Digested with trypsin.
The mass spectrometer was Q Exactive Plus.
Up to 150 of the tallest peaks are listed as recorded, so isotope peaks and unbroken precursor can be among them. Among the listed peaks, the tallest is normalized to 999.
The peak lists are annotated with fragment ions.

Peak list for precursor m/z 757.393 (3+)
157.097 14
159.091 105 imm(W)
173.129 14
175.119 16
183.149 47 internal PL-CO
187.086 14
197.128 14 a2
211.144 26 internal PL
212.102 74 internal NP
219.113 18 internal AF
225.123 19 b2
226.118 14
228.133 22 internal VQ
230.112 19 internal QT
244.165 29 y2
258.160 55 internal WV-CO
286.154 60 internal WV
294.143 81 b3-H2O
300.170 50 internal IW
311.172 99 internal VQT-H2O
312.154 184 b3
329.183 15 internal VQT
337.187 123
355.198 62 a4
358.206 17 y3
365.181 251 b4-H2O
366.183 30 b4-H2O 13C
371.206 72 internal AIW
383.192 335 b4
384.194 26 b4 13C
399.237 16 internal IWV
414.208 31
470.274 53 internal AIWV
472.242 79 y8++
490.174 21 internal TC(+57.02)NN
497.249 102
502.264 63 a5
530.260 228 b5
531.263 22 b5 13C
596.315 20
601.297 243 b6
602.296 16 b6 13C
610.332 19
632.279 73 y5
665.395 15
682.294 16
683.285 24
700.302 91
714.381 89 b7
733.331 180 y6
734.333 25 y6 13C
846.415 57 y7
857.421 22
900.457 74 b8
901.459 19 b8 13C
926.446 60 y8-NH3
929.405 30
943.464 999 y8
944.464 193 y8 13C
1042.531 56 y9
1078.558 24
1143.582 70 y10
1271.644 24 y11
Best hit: (-17.03)-QLSAFAIWVQTVPLTC(+57.02)NNPK (very strong)
Formula: C104H160N26O29S; Share of listed intensity explained: 88%; Backbone bonds with an ion: 16 of 19; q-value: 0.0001; Precursor neutral mass: 2269.157 Da; Order not fixed by the main ion series: Q1-L2, C16-N17, P19-K20